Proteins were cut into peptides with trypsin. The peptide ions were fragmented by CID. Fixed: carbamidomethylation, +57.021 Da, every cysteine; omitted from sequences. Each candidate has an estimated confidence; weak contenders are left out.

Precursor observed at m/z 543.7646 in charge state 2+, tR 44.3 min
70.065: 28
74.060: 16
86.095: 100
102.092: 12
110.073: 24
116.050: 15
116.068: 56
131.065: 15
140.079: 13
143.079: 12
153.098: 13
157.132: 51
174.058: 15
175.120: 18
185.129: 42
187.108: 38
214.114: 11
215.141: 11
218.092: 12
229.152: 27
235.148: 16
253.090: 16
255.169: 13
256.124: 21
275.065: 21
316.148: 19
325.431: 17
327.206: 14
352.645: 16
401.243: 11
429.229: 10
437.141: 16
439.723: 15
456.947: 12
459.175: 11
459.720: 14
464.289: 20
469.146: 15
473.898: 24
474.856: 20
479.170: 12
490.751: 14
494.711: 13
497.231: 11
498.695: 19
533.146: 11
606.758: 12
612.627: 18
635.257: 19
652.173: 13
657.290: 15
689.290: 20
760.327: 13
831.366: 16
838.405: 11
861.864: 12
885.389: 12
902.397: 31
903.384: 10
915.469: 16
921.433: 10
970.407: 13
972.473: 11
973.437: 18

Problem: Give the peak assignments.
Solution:
689.290 y6
760.327 y7 +A
831.366 y8 +A
902.397 y9 +A
973.437 y10 +A
185.129 b2 +IA
327.206 b4 +AA
157.132 a2
86.095 immonium L/I
110.073 immonium H

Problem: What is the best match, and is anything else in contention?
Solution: {"IAAAADDHGVF": "confident"}